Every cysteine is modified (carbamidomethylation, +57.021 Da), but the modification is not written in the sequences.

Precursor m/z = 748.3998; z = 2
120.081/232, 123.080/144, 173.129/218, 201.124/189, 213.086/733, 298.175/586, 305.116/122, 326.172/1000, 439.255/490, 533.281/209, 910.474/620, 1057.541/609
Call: [Delta:H(2)C(2)]-EGILFYITPNFR
Conf.: low, 40%
Observed mass: 1494.785 Da
Marked peaks: immonium F = 120.081, b(2) = 213.086, a(3) = 298.175, b(3) = 326.172, b(4) = 439.255, y(4) = 533.281, y(7) = 910.474, y(8) = 1057.541

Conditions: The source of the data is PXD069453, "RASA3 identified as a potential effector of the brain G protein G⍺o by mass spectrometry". Origin (species): Mus musculus. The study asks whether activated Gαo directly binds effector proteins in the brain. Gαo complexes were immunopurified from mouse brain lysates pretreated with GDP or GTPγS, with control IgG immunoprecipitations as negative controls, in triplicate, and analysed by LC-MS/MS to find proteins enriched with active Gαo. Sample details: material: whole brain lysate immunoprecipitate; treatment: anti-Gαo IP, GDP; dose: 100 µM nucleotide; extract: gel plug in-gel tryptic digest. Proteins were subjected to digestion with trypsin. The measurements were made on Q Exactive Plus.